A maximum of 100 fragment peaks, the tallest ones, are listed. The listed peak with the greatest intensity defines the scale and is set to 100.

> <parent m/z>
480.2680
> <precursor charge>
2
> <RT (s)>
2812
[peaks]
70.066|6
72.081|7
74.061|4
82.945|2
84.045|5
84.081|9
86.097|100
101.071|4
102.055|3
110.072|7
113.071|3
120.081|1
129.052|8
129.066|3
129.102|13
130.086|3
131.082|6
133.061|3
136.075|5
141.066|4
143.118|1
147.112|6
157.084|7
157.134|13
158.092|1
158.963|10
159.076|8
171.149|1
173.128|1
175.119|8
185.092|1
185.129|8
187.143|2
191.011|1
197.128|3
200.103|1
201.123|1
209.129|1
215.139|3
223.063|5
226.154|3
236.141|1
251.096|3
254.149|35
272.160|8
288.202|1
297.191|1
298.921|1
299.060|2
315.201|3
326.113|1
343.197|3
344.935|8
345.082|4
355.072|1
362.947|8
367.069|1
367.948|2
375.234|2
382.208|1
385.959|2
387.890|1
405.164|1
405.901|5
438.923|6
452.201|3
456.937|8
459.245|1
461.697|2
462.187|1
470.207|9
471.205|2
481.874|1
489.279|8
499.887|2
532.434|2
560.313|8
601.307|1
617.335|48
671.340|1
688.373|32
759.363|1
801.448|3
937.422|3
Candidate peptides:
- GTLAGANSLR - 99%
Modified residues: none
Precursor error: +1.9 ppm
Matched intensity: 62%
Specificity: one end was not made by the enzyme
Peak assignments:
Imm-L/I	86.10
y6	617.34
b3-H2O	254.15
y7	688.37
int LA-CO	157.13
b3	272.16
b2	159.08
y1	175.12
y5	560.31
y4	489.28
int LA	185.13
a2	131.08
Imm-T	74.06
b2-H2O	141.07
int AG-CO	101.07
a4	315.20
int TL-H2O	197.13
int TL	215.14
int AG	129.07
b4	343.20
y8	801.45
int TL-CO	187.14
y3	375.23
y2	288.20
int AGA	200.10
int SL	201.12
int SL-CO	173.13
y7-NH3	671.34
y1-NH3	158.09
b5-H2O	382.21

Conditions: For digestion, trypsin was used. The instrument in this experiment was Q Exactive; ions were fragmented by HCD.